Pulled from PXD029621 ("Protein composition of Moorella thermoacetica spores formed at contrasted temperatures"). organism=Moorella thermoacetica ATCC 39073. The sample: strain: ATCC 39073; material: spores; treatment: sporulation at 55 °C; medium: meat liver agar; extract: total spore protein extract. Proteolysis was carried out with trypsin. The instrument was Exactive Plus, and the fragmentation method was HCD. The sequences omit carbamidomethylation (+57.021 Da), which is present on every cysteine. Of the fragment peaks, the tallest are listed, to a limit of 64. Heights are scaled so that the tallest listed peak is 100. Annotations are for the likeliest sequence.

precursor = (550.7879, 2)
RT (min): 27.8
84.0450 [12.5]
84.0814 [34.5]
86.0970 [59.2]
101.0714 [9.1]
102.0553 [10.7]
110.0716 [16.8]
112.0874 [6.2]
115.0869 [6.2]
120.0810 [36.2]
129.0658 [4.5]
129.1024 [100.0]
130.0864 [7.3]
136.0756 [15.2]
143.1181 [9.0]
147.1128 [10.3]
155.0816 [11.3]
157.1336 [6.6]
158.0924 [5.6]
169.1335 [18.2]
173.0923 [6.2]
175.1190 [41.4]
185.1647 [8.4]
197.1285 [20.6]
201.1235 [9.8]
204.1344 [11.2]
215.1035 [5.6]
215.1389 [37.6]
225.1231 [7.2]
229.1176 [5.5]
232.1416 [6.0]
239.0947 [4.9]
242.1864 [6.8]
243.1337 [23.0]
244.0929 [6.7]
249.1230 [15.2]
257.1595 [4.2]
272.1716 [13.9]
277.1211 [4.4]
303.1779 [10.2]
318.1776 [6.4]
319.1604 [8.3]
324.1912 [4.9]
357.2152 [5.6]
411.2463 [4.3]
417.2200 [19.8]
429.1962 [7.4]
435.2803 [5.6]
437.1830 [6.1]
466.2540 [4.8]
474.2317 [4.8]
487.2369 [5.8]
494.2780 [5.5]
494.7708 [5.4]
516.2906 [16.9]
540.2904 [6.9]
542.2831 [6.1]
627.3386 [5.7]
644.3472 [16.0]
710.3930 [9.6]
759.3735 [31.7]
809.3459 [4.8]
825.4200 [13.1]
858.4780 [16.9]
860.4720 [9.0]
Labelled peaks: 84.05 [immonium E-H2O]; 86.10 [immonium L/I]; 101.07 [immonium Q]; 102.06 [a1]; 112.09 [immonium R-NH3]; 158.09 [y1-NH3]; 175.12 [y1]; 215.14 [a2]; 225.12 [b2-H2O]; 232.14 [y2]; 243.13 [b2]; 303.18 [y3]; 324.19 [b3-H2O]; 417.22 [y4]; 516.29 [y5]; 644.35 [y6]; 759.37 [y7]
Candidate peptides:
1. ELVDQVNAGR | 0.99
Modified residues: none
Molecular formula: C45H77N15O17
Error: -0.9 ppm
Share of listed intensity explained: 37%
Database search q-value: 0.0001
Precursor neutral mass: 1099.561 Da